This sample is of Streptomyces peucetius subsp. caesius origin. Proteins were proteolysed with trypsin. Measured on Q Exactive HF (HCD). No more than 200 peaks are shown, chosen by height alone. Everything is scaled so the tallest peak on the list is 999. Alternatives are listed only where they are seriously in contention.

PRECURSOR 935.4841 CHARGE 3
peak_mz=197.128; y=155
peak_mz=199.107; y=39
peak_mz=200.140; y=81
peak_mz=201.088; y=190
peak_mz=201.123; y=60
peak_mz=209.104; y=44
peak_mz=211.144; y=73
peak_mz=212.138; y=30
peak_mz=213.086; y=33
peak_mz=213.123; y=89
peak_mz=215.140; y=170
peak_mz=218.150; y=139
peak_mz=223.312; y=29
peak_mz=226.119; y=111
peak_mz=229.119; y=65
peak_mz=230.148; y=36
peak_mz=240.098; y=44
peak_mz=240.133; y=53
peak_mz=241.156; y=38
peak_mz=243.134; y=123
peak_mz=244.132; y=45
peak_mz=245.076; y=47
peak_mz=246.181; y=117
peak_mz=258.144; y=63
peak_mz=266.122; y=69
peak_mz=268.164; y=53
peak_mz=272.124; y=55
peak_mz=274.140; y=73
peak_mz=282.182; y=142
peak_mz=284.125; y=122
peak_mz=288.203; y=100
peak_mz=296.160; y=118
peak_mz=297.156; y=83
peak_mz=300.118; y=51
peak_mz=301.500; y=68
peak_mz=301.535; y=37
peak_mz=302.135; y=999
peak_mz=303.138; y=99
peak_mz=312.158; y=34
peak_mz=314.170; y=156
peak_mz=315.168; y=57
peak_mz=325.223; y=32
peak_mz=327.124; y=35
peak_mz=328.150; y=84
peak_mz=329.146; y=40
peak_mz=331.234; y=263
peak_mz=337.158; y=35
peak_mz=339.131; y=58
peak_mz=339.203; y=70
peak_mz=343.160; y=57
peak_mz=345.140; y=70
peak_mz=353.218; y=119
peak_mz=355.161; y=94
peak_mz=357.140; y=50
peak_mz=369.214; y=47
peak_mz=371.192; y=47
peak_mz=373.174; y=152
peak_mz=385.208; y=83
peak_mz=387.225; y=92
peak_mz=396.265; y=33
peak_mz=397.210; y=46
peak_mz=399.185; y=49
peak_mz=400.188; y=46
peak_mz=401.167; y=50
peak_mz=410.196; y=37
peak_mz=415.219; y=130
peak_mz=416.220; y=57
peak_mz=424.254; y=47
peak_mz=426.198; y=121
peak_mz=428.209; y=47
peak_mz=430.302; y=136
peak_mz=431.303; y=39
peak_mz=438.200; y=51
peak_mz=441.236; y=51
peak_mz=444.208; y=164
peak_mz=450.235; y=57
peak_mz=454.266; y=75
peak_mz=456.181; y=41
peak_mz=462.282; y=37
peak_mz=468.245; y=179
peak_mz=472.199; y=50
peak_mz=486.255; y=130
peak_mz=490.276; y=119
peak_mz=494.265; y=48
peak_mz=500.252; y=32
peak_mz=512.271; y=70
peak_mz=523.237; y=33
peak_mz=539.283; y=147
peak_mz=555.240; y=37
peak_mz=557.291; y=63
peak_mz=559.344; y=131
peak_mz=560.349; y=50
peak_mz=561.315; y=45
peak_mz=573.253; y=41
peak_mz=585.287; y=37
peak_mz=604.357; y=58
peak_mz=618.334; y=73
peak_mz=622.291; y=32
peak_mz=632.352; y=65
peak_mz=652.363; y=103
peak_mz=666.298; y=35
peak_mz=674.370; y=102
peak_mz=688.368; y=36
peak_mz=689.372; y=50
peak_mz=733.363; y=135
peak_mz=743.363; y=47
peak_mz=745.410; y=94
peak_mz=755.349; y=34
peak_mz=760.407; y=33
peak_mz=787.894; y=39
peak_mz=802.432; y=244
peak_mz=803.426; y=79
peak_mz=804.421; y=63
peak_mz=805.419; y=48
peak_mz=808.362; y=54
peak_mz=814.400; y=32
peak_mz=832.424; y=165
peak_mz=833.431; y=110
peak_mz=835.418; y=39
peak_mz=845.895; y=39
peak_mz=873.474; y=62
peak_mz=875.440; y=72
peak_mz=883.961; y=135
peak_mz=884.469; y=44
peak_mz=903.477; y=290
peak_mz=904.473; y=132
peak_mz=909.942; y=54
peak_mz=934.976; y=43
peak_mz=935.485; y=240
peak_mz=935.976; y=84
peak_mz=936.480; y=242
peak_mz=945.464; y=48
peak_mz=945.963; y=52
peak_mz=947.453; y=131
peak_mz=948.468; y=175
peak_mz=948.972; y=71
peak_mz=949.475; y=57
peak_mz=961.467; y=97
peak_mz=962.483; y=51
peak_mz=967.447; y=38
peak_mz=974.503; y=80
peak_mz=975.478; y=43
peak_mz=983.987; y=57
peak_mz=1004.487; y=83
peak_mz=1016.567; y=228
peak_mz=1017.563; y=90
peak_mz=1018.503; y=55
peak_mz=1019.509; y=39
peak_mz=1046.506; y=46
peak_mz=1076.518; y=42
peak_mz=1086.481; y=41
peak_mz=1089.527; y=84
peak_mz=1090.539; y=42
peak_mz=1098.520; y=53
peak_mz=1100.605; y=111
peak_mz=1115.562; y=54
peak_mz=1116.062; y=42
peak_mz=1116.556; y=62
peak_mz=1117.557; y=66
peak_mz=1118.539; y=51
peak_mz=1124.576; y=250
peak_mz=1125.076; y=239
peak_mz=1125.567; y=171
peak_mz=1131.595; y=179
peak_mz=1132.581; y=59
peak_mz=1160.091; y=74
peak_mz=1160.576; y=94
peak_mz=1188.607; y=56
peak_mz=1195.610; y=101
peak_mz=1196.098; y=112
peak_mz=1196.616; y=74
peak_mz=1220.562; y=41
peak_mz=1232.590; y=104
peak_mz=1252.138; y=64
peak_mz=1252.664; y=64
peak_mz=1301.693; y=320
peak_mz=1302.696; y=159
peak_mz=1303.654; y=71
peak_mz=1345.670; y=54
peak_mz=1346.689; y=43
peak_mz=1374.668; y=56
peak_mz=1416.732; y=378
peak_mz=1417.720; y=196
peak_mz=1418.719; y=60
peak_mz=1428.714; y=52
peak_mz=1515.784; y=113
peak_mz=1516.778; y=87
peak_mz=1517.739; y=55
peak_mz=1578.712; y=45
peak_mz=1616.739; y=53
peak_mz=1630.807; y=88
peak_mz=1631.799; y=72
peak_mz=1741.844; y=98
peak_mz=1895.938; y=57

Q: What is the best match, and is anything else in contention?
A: TAEIAAPLAAHQDVN[Deamidated]GIDLTGADEVLAK
Certainty: 0.98

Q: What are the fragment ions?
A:
- y(2), 218.15
- y(3), 331.23
- y(4), 430.30
- y(5), 559.34
- y(6), 674.37
- y(7), 745.41
- y(8), 802.43
- y(9), 903.48
- y(10), 1016.57
- y(11), 1131.60
- y(13), 1301.69
- y(14), 1416.73
- y(15), 1515.78
- y(16), 1630.81
- y(18), 1895.94
- y(18)++, 948.47
- y(19)++, 983.99
- y(22)++, 1124.58
- y(23)++, 1160.09
- y(24)++, 1195.61
- y(25)++, 1252.14
- b(3), 302.14
- b(4), 415.22
- b(5), 486.26
- b(6), 557.29
- y(2)-H2O, 200.14
- y(2)-NH3, 201.12
- y(17)-NH3, 1741.84
- y(19)-NH3++, 975.48
- y(22)-H2O++, 1115.56
- b(3)-H2O, 284.13
- b(4)-H2O, 397.21
- b(5)-H2O, 468.25
- b(6)-H2O, 539.28
- b(15)-H2O++, 743.36
- a(3), 274.14
- a(4), 387.23
- prec+++, 935.49
- int(LT-H2O), 197.13
- int(AE), 201.09
- int(AH), 209.10
- int(PL), 211.14
- int(LT), 215.14
- int(ID), 229.12
- int(AAP), 240.13
- int(EI), 243.13
- int(DE), 245.08
- int(HQ), 266.12
- int(VN[Deamidated]G), 272.12
- int(APL), 282.18
- int(AEI-H2O), 296.16
- int(AEI), 314.17
- int(QDV), 343.16
- int(TGAD), 345.14
- int(IAAP), 353.22
- int(AEIA), 385.21
- int(N[Deamidated]GID), 401.17
- int(PLAAH), 490.28
- int(PLAAHQ), 618.33
- b(3) iso1, 303.14
- b(4) iso1, 416.22
- y(4) iso1, 431.30
- y(5) iso1, 560.35
- y(9) iso1, 904.47
- y(18)++ iso1, 948.97
- y(18)++ iso2, 949.48
- y(10) iso1, 1017.56
- y(22)-H2O++ iso1, 1116.06
- y(22)-H2O++ iso2, 1116.56
- y(22)++ iso1, 1125.08
- y(13) iso1, 1302.70
- y(15) iso1, 1516.78
- y(16) iso1, 1631.80

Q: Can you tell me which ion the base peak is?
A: The peak at m/z 302.135 is b(3): the first 3 residues (TAE), charge 1+.

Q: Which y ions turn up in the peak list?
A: y2, y3, y4, y5, y6, y7, y8, y9, y10, y11, y13, y14, y15, y16, y18, y19, y22, y23, y24 and y25.

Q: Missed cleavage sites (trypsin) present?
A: No site was missed.

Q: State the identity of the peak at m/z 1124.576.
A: The peak at m/z 1124.576 comes from y(22)++, that is, the last 22 residues (PLAAHQDVNGIDLTGADEVLAK), charge 2+.